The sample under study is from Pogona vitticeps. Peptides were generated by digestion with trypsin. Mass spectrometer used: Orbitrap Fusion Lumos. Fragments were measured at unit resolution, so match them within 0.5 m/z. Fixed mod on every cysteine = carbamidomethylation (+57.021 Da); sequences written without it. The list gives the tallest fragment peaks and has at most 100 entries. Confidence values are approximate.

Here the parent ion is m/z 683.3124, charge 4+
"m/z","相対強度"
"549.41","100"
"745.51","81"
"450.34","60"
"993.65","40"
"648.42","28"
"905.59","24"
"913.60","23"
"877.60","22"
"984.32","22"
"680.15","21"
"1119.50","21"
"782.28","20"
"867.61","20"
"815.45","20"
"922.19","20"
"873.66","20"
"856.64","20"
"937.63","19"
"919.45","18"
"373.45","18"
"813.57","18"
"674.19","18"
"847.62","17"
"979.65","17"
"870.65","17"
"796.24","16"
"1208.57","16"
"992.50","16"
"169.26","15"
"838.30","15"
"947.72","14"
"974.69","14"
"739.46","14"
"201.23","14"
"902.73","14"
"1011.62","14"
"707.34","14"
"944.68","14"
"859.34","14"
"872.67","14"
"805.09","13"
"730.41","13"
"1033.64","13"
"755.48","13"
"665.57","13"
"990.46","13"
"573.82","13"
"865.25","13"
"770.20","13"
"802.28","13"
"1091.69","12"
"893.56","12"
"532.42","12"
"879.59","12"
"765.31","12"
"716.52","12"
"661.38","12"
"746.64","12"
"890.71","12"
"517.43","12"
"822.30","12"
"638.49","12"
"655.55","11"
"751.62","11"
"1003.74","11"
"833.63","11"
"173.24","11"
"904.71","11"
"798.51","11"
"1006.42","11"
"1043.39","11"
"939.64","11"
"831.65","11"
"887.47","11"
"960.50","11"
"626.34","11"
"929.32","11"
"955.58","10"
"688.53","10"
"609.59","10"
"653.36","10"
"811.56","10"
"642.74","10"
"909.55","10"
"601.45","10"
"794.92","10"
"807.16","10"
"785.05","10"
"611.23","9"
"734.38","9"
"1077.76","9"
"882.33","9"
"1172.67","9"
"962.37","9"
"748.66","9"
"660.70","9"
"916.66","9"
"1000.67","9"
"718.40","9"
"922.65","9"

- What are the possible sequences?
    ISFDDQHFEKFQSESCPVVGMSR, 99%

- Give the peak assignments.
  a2 173.24
b2 201.23
y4 450.34
y5 549.41
y6 648.42
y7 745.51
y7 isotope 746.64
y8 905.59
b15^2+ 913.60
y16^2+ 944.68
b8 990.46
y9 992.50
b16^2+ 993.65
b18^2+ 1091.69
b9 1119.50
y11 1208.57

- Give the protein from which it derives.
  plus-end-directed kinesin ATPase (KIF1A, A0ABM5G2P2), residues 994 to 1016.

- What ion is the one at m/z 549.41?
  Assignment for m/z 549.41: y5, i.e. the last 5 residues (VGMSR), charge 1+.